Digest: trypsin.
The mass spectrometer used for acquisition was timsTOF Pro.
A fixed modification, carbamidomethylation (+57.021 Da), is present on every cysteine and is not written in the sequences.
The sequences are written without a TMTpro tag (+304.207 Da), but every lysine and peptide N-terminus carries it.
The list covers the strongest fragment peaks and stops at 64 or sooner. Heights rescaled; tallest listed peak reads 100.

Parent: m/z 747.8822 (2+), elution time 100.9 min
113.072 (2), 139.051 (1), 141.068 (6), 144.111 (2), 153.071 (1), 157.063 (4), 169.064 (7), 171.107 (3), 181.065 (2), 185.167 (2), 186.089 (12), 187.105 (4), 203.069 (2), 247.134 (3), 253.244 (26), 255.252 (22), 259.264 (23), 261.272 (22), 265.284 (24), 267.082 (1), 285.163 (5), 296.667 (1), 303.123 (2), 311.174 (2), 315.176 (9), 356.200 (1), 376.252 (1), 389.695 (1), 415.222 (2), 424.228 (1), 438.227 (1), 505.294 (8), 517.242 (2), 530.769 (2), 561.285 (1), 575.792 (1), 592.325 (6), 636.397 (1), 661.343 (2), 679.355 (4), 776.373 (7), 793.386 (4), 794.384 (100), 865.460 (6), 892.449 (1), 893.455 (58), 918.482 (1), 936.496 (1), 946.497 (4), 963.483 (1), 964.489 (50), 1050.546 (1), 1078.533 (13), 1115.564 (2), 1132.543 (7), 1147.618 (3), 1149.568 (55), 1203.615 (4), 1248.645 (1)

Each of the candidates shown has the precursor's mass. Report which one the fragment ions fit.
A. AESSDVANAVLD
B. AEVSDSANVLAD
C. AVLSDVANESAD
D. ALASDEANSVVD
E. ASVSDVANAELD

(A)

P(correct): 99%
Assigned peaks: 186.089: AN internal, 376.252: b1, 505.294: b2, 592.325: b3, 661.343: b4-H2O, 679.355: b4, 776.373: b5-H2O, 794.384: b5, 865.460: a6, 893.455: b6, 936.496: a7, 964.489: b7, 1078.533: b8, 1132.543: b9-NH3, 1149.568: b9, 1248.645: b10